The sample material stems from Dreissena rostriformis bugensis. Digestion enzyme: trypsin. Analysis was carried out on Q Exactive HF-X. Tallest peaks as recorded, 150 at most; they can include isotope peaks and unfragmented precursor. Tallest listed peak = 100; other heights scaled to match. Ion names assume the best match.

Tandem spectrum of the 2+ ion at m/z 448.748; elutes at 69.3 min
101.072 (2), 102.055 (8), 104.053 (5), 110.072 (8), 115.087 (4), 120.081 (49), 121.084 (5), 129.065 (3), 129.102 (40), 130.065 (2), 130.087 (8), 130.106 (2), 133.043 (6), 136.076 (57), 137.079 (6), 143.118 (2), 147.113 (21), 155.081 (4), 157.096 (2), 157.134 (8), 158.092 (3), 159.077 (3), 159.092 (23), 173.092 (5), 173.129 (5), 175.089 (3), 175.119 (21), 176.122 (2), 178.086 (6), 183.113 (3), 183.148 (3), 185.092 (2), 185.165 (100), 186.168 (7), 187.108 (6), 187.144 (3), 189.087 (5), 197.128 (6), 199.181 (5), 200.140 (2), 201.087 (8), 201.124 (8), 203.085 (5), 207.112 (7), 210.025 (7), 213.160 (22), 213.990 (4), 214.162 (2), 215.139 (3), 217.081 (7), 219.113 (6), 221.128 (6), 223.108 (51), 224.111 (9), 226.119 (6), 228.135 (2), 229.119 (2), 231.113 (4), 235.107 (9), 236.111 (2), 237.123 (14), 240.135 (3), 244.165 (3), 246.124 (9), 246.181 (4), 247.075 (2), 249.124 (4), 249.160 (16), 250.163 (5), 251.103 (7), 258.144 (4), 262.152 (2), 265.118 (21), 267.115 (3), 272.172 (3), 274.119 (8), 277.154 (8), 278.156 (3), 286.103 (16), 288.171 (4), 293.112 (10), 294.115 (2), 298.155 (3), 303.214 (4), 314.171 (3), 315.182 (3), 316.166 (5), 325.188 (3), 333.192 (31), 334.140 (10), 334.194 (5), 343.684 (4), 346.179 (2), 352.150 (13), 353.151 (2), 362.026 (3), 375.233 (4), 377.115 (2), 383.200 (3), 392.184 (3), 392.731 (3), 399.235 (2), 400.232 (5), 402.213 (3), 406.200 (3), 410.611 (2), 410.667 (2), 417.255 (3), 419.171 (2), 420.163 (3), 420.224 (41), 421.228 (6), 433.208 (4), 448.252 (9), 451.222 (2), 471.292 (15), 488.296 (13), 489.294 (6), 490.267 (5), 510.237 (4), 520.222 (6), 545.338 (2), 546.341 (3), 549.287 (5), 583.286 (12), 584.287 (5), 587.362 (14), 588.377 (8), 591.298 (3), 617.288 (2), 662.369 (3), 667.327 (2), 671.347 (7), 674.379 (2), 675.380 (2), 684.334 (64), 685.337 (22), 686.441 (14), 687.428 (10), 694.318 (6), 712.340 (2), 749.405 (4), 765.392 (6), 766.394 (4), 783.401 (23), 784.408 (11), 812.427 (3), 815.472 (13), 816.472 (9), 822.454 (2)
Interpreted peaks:
- 129.102: y1-18
- 130.087: y1-17
- 130.106: y1-18 iso1
- 136.076: immonium Y
- 137.079: immonium Y iso1
- 147.113: y1
- 159.092: immonium W
- 185.165: a2
- 186.168: a2 iso1
- 213.160: b2
- 214.162: b2 iso1
- 315.182: y2-18
- 316.166: y2-17
- 333.192: y2
- 334.140: internal TYS-18
- 334.194: y2 iso1
- 352.150: internal TYS
- 353.151: internal TYS iso1
- 383.200: y6-18^2
- 402.213: y3-18
- 420.224: y3
- 421.228: y3 iso1
- 583.286: y4
- 584.287: y4 iso1
- 684.334: y5
- 685.337: y5 iso1
- 765.392: y6-18
- 766.394: y6-18 iso1
- 783.401: y6
- 784.408: y6 iso1
Sequence: IVTYSWK
Confidence: very strong, 99%
Modifications: none; Formula: C44H65N9O11; Monoisotopic mass: 895.4804 Da; Matched intensity: 43%; Backbone bonds with an ion: 6 of 6; Protein: Uncharacterized protein (DPMN_184248, A0A9D4I765); Protein positions: 955-961; Measured neutral mass: 895.481 Da; Order not fixed by the main ion series: none